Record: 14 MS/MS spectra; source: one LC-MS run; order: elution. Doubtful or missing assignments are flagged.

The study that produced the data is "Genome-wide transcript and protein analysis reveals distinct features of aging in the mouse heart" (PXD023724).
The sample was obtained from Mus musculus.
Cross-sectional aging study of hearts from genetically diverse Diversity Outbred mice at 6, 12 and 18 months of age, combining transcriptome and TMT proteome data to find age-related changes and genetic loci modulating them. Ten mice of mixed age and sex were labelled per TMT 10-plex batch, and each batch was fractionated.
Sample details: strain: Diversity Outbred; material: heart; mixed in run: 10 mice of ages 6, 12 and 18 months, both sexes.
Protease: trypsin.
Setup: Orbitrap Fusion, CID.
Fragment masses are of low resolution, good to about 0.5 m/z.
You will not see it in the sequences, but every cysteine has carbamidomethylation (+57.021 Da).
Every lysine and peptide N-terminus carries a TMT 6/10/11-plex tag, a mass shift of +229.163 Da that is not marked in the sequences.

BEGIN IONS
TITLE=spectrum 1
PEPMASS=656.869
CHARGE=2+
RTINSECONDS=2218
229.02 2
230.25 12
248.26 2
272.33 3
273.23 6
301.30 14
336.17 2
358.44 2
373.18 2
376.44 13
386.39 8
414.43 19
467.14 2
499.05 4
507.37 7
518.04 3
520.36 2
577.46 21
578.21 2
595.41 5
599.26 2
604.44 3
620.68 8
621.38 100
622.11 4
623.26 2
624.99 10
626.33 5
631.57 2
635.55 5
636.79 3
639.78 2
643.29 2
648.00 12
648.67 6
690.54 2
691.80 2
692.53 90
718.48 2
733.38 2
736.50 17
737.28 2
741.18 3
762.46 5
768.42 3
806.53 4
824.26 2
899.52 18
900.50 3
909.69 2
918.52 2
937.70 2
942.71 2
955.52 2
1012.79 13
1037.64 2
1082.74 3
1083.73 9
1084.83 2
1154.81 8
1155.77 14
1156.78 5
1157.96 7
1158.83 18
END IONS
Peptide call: AIYN[Deamidated]NMK
Reliability: high
Next best: n/a
Modifications: deamidation on N4; Molecular formula: C53[13C]8H99N11[15N]2O16S; Observed mass: 1311.723 Da
Fragment annotation: a1 = 273.23 | b1 = 301.30 | y1-H2O = 358.44 | y1 = 376.44 | a2 = 386.39 | b2 = 414.43 | y2 = 507.37 | b3 = 577.46 | y3-NH3 = 604.44 | y3 = 621.38 | p-H2O++ = 648.00 | b4 = 692.53 | y4-H2O = 718.48 | y4 = 736.50 | b5 = 806.53 | y5 = 899.52 | y5 isotope = 900.50 | b6 = 937.70 | y6 = 1012.79

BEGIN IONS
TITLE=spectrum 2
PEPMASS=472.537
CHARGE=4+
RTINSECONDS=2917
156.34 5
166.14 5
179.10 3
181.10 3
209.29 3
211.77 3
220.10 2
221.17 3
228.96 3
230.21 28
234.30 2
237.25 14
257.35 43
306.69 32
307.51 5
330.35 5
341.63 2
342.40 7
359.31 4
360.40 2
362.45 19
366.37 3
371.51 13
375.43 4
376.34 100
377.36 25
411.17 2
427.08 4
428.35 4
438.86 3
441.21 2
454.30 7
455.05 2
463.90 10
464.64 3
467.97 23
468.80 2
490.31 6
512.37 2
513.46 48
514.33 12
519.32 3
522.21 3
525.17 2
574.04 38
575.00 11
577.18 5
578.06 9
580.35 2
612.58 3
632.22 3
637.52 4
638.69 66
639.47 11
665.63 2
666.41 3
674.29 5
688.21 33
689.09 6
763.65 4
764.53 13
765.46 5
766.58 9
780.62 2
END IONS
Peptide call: FISKPN[Deamidated]EVHK
Reliability: fairly high
Next best: n/a
Modifications: deamidation on N6; Molecular formula: C79[13C]12H146N17[15N]3O22; From protein: Immunoglobulin heavy constant mu (Ighm, P01872); Taxon: Mus musculus; Observed mass: 1886.119 Da
Fragment annotation: y2++ = 257.35 | y3++ = 306.69 | y4++ = 371.51 | y1 = 376.34 | b4++ = 467.97 | b2 = 490.31 | y2 = 513.46 | y2 isotope = 514.33 | b6++ = 574.04 | y3 = 612.58 | b7++ = 638.69 | b8++ = 688.21

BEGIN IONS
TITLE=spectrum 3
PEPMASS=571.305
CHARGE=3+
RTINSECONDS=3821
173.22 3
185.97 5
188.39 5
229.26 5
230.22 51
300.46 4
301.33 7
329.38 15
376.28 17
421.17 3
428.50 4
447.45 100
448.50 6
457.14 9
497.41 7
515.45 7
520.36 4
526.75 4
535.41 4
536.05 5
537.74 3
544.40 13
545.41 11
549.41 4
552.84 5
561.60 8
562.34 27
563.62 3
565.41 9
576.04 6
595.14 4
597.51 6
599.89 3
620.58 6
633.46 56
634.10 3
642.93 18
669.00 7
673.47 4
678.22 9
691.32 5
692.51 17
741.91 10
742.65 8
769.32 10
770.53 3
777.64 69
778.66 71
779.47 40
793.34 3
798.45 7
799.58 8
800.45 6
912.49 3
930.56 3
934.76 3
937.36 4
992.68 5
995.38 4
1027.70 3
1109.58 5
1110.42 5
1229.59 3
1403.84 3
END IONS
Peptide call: VVSPWNSEDAK + a sodium ion in place of a proton (+21.982 Da) (site open)
Reliability: fairly high
Next best: n/a
From protein: Pyruvate dehydrogenase E1 component subunit beta, mitochondrial (Pdhb, Q9D051); Taxon: Mus musculus; Observed mass: 1710.893 Da
Fragment annotation: a1 = 301.33 | b1 = 329.38 | y1 = 376.28 | b2 = 428.50 | y2 = 447.45 | y2 isotope = 448.50 | b6++ = 457.14 | b3-H2O = 497.41 | b3 = 515.45 | y3-H2O = 544.40 | y3 = 562.34 | p-H2O+++ = 565.41 | b8++ = 576.04 | b9++ = 633.46 | y9++ = 642.93 | b10++ = 669.00 | y10++ = 692.51 | b5 = 798.45 | b6 = 912.49

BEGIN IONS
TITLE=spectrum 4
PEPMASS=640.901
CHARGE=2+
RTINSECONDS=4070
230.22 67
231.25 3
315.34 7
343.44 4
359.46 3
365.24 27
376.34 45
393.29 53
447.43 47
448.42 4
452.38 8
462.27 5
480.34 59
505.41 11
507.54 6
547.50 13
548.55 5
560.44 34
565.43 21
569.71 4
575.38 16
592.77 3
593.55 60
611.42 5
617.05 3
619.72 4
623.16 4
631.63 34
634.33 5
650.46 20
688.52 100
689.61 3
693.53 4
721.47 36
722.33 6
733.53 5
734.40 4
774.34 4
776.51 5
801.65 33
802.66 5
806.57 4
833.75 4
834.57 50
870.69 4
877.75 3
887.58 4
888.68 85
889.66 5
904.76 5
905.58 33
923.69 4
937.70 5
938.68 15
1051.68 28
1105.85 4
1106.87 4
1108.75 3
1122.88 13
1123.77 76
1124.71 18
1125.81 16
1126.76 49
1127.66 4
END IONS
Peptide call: YSIGALAK
Reliability: high
Next best: n/a
Modifications: only the fixed ones; Molecular formula: C54[13C]8H103N11[15N]2O15; From protein: Myosin-6 (Myh6, Q02566); Taxon: Mus musculus; Observed mass: 1279.787 Da; Termini: one end was not made by the enzyme
Fragment annotation: a1 = 365.24 | y1 = 376.34 | b1 = 393.29 | y2 = 447.43 | y2 isotope = 448.42 | a2 = 452.38 | b2-H2O = 462.27 | b2 = 480.34 | y3 = 560.44 | a3 = 565.43 | b3-H2O = 575.38 | b3 = 593.55 | y4 = 631.63 | b4 = 650.46 | y5 = 688.52 | y5 isotope = 689.61 | a5 = 693.53 | b5 = 721.47 | b5 isotope = 722.33 | y6 = 801.65 | y6 isotope = 802.66 | a6 = 806.57 | b6 = 834.57 | y7-H2O = 870.69 | b7-H2O = 887.58 | y7 = 888.68 | y7 isotope = 889.66 | b7 = 905.58

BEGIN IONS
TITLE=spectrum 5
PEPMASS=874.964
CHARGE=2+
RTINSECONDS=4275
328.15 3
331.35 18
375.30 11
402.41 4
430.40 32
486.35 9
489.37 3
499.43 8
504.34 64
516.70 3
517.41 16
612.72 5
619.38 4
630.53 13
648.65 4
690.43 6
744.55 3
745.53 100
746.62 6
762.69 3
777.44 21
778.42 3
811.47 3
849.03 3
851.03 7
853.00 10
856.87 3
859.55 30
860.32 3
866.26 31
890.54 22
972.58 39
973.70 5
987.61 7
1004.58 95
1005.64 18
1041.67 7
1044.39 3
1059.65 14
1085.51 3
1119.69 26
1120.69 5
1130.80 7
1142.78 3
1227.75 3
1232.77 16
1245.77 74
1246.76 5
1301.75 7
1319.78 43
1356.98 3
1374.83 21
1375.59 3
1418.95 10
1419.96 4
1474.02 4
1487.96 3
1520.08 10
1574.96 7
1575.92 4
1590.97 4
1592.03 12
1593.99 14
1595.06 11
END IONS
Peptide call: TVSLN[Deamidated]NLSADEVTR
Reliability: fairly high
Next best: TVSLNN[Deamidated]LSADEVTR, very low
The doubt is over which residue is modified.
Modifications: deamidation on N5; Molecular formula: C70[13C]4H126N19[15N]O28; From protein: NADH dehydrogenase [ubiquinone] 1 alpha subcomplex subunit 2 (Ndufa2, Q9CQ75); Taxon: Mus musculus; Observed mass: 1747.913 Da
Fragment annotation under the best match: b1 = 331.35 | y3 = 375.30 | a2 = 402.41 | b2 = 430.40 | y4-H2O = 486.35 | a3 = 489.37 | b3-H2O = 499.43 | y4 = 504.34 | b3 = 517.41 | y5 = 619.38 | b4 = 630.53 | y6 = 690.43 | b5 = 745.53 | b5 isotope = 746.62 | y7 = 777.44 | y7 isotope = 778.42 | b6 = 859.55 | p-H2O++ = 866.26 | y8 = 890.54 | b7 = 972.58 | b7 isotope = 973.70 | y9-NH3 = 987.61 | y9 = 1004.58 | y9 isotope = 1005.64 | b8-H2O = 1041.67 | b8 = 1059.65 | y10 = 1119.69 | y10 isotope = 1120.69 | b9 = 1130.80 | b10-H2O = 1227.75 | y11 = 1232.77 | b10 = 1245.77 | b10 isotope = 1246.76 | y12-H2O = 1301.75 | y12 = 1319.78 | b11 = 1374.83 | y13 = 1418.95 | y13 isotope = 1419.96 | b13 = 1574.96 | b13 isotope = 1575.92

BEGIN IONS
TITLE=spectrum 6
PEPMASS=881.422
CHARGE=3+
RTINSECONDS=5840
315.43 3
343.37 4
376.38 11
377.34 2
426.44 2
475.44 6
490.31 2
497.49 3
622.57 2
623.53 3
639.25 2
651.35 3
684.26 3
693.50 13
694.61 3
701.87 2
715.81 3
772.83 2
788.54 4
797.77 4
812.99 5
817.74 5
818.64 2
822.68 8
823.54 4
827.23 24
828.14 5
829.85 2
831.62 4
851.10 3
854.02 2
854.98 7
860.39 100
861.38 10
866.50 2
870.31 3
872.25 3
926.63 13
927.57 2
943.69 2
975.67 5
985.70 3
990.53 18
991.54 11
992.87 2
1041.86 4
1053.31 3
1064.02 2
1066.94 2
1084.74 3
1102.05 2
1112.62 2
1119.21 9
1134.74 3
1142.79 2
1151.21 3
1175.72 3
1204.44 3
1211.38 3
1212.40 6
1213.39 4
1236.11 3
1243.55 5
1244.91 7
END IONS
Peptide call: no peptide assigned
Observed mass: 2641.244 Da

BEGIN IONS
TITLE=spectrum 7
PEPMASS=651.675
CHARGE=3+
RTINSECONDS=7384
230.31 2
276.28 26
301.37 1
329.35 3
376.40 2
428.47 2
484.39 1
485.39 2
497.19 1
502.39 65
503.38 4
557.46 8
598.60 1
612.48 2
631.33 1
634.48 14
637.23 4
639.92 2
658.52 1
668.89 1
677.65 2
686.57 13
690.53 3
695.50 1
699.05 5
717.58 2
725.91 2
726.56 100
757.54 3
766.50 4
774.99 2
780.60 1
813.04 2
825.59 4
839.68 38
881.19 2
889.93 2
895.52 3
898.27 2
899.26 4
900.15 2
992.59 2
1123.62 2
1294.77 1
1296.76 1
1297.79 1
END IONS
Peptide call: VVEEAPSIFLDPETR with a sodium ion in place of a proton (+21.982 Da) (unlocalised)
Reliability: fairly high
Next best: n/a
From protein: Propionyl-CoA carboxylase alpha chain, mitochondrial (Pcca, Q91ZA3); Taxon: Mus musculus; Observed mass: 1952.003 Da
Fragment annotation: y2 = 276.28 | b1 = 329.35 | y4 = 502.39 | y4 isotope = 503.38 | b3 = 557.46 | y11++ = 634.48 | b4 = 686.57 | y12++ = 699.05 | b11++ = 726.56 | b5 = 757.54 | b12++ = 774.99 | y14++ = 813.04 | b13++ = 839.68 | b14++ = 889.93

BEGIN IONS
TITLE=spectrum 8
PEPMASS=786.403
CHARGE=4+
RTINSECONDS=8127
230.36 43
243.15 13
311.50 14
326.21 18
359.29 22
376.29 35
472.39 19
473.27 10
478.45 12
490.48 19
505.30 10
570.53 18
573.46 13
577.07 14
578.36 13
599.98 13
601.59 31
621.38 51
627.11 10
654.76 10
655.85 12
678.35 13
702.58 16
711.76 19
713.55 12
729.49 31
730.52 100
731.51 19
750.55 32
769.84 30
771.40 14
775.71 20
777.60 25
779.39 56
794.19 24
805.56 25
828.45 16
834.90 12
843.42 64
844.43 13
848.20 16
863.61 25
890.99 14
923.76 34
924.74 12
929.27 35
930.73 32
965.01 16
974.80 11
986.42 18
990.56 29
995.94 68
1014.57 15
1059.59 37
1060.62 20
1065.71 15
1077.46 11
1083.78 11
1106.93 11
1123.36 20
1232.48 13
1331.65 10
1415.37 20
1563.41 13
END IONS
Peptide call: no confident match
Observed mass: 3141.583 Da

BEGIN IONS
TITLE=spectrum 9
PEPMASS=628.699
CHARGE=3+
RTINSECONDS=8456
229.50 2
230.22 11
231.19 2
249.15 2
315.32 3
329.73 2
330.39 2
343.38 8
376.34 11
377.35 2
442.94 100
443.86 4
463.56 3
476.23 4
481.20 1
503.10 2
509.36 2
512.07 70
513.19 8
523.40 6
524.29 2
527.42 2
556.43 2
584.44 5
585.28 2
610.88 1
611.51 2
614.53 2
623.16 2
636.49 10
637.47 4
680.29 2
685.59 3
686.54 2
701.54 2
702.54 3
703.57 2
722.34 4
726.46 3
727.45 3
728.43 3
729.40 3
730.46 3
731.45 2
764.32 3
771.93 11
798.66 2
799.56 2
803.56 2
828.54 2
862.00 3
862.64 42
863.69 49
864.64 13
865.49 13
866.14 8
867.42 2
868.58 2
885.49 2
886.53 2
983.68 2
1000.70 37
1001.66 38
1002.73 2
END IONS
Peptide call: IVAATLSDPELFK and a sodium ion in place of a proton (+21.982 Da), position not fixed by the fragments
Reliability: low
Next best: n/a
Observed mass: 1883.075 Da
Fragment annotation: a1 = 315.32 | b1 = 343.38 | y1 = 376.34 | y1 isotope = 377.35 | b8++ = 512.07 | y2 = 523.40 | y2 isotope = 524.29 | b4 = 584.44 | b4 isotope = 585.28 | y3 = 636.49 | y3 isotope = 637.47 | b5 = 685.59 | b6 = 798.66 | y5 = 862.64

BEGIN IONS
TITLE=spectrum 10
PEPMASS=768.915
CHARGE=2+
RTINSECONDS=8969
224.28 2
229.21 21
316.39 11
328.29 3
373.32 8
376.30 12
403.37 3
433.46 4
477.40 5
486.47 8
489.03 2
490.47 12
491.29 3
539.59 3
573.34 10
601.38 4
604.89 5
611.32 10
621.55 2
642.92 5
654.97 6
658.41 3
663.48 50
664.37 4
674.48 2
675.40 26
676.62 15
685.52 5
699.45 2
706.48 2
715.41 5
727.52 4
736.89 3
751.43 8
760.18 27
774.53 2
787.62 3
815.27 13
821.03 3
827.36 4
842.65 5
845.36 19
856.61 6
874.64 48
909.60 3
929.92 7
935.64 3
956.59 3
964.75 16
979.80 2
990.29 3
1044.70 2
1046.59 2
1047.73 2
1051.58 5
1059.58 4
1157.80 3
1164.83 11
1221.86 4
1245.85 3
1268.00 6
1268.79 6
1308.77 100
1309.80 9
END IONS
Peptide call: TFGGAPGFSLGSPL
Reliability: high
Next best: n/a
Modifications: only the fixed ones; Molecular formula: C69[13C]4H110N15[15N]O20; From protein: Desmin (Des, P31001); Taxon: Mus musculus; Observed mass: 1535.815 Da; Termini: one end was not made by the enzyme
Fragment annotation: y2 = 229.21 | y3 = 316.39 | y4 = 373.32 | y5 = 486.47 | y6 = 573.34 | b5 = 663.48 | b5 isotope = 664.37 | p-H2O++ = 760.18 | y9-H2O = 856.61 | y9 = 874.64 | b8 = 964.75 | b9 = 1051.58 | y12 = 1059.58 | b10 = 1164.83 | b11 = 1221.86 | b12 = 1308.77 | b12 isotope = 1309.80

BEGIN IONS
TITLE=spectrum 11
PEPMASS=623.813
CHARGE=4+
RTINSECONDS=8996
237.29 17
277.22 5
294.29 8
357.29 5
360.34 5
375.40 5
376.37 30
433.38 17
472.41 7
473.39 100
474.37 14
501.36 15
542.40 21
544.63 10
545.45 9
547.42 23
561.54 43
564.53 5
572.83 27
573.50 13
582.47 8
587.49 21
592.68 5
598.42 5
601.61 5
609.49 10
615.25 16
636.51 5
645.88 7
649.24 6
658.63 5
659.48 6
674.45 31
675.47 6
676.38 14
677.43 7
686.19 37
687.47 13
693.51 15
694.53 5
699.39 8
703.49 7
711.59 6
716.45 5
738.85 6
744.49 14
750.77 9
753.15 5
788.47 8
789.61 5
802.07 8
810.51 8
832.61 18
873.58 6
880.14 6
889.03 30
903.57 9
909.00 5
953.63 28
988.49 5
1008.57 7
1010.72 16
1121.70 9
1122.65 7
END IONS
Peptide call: GITWGEDTLM[Oxidation]EYLENPK, carrying a sodium ion in place of a proton (+21.982 Da) at an undetermined site
Reliability: fairly high
Next best: n/a
From protein: Cytochrome c, somatic (Cycs, P62897); Taxon: Mus musculus; Observed mass: 2491.223 Da
Fragment annotation: y2++ = 237.29 | y3++ = 294.29 | y1 = 376.37 | y2 = 473.39 | y2 isotope = 474.37 | b3 = 501.36 | y3 = 587.49 | y8++ = 645.88 | a4 = 659.48 | b4 = 687.47 | y9-H2O++ = 693.51 | y4 = 716.45 | b5 = 744.49 | b11++ = 750.77 | y10++ = 753.15 | y11++ = 810.51 | b12++ = 832.61 | b6 = 873.58 | b13-H2O++ = 880.14 | b13++ = 889.03 | y13++ = 903.57 | b14++ = 953.63 | b7 = 988.49 | b15++ = 1010.72

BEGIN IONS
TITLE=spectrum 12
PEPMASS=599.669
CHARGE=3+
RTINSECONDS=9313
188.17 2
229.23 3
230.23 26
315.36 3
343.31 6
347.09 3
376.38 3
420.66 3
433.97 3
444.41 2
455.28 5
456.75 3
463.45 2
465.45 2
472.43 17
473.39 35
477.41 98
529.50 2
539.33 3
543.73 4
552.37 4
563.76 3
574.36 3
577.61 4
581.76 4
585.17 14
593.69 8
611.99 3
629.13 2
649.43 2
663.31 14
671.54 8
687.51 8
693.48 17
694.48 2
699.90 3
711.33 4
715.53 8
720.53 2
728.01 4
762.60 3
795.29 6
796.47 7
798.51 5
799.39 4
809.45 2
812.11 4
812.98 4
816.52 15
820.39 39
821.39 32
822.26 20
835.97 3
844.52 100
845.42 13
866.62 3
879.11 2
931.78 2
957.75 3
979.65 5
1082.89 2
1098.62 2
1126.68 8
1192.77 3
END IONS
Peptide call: LEGWELFPTPK, carrying a sodium ion in place of a proton (+21.982 Da) at an undetermined site
Reliability: fairly high
Next best: n/a
From protein: NADH dehydrogenase [ubiquinone] 1 alpha subcomplex subunit 11 (Ndufa11, Q9D8B4); Taxon: Mus musculus; Observed mass: 1795.985 Da
Fragment annotation: a1 = 315.36 | b1 = 343.31 | y1 = 376.38 | b5++ = 433.97 | a2 = 444.41 | b2 = 472.43 | y2 = 473.39 | b3 = 529.50 | y9++ or b9++ = 663.31 | y4 = 671.54 | a4 = 687.51 | b4 = 715.53 | y10++ = 728.01 | b5 = 866.62 | y6 = 931.78 | b6 = 979.65 | b7 = 1126.68

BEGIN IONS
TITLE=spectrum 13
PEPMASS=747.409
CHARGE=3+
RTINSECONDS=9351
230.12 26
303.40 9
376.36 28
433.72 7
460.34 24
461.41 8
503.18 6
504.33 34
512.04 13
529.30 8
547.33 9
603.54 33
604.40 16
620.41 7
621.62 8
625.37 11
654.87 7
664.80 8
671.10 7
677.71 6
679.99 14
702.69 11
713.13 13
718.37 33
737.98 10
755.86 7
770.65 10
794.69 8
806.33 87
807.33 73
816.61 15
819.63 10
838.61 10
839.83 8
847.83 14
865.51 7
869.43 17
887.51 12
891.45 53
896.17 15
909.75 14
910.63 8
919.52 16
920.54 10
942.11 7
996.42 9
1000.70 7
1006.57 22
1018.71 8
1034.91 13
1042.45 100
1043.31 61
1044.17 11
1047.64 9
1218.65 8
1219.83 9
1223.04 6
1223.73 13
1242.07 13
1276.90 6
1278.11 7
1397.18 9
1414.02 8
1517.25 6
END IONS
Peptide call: not identified
Observed mass: 2239.205 Da

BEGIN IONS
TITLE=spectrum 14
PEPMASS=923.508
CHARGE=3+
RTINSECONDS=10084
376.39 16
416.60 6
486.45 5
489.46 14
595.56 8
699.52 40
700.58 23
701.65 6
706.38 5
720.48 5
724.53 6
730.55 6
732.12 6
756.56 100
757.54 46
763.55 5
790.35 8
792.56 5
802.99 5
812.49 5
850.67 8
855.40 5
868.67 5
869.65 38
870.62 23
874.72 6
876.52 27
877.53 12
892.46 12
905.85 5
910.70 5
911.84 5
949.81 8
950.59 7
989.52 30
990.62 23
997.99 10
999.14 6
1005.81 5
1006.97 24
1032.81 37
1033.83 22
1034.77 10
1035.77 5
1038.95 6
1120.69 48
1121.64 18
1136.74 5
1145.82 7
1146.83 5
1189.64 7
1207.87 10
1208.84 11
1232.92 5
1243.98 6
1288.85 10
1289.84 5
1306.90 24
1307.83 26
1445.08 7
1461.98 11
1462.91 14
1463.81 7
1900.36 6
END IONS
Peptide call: ACASTGVIMSVNN[Deamidated]SLYLGPILK with an M+1 precursor
Reliability: low
Next best: ACASTGVIMSVN[Deamidated]NSLYLGPILK with an M+1 precursor, very low
From protein: Short-chain specific acyl-CoA dehydrogenase, mitochondrial (Acads, Q07417); Taxon: Mus musculus; Observed mass: 2767.502 Da (M+1 peak)
Fragment annotation under the best match: y1 = 376.39 | y2 = 489.46 | y4 = 699.52 | y4 isotope = 700.58 | b5 = 720.48 | y5 = 756.56 | y5 isotope = 757.54 | b14-H2O++ = 802.99 | b15++ = 868.67 | y6 = 869.65 | y6 isotope = 870.62 | b7 = 876.52 | b7 isotope = 877.53 | b8 = 989.52 | b8 isotope = 990.62 | b17-H2O++ or b17-NH3++ = 997.99 | b17++ = 1006.97 | y7 = 1032.81 | y7 isotope = 1033.83 | b9 = 1120.69 | b9 isotope = 1121.64 | y8 = 1145.82 | y8 isotope = 1146.83 | b10-H2O = 1189.64 | b10 = 1207.87 | y9 = 1232.92 | b11-H2O = 1288.85 | b11-H2O isotope = 1289.84 | b11 = 1306.90 | y11 = 1461.98